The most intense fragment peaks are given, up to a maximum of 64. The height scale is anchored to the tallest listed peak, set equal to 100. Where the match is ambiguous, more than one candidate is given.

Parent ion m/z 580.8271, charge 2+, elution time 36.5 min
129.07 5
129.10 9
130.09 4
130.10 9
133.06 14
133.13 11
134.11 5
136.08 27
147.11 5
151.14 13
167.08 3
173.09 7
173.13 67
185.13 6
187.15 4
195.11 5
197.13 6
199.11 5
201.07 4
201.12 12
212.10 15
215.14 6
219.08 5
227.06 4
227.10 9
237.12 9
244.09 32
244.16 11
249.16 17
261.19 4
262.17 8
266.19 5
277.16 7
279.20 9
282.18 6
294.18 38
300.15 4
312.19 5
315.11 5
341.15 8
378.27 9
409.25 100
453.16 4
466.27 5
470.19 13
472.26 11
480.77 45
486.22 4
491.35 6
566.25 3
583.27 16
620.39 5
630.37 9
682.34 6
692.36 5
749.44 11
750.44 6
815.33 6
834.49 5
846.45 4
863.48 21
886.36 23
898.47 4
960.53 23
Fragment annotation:
y1-H2O 133.13
y1-NH3 134.11
y1 151.14
a2 173.13
b2 201.12
y2-H2O 261.19
y2-NH3 262.17
y2 279.20
internal PNE 341.15
y3 378.27
internal PNEE 470.19
y8-NH3 2+ 472.26
y8 2+ 480.77
internal NEEI 486.22
y4 491.35
internal PNEEI 583.27
y5 620.39
internal PNEEIV 682.34
y6 749.44
y7-NH3 846.45
y7 863.48
y8 960.53
Candidate: SLPNEEIVQK[+4.0251]
P(correct): 99%
Could also be: none
Mods: a SILAC label on K10 | Elemental formula: C50H81[2H]4N13O18 | Mass error: +0.8 ppm | Intensity explained: 40% | Bonds covered: 8 of 9 | Protein: Protein SON (SON, P18583)

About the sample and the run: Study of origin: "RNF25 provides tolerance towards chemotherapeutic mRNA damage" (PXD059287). The analysed material came from Homo sapiens. Recorded for this sample: strain: HAP1; material: cells; dose: 5 µM; time: 4 hours; extract: diGly (ubiquitin remnant) peptide enrichment. The protease here was trypsin. Instrument: Q Exactive Plus, HCD.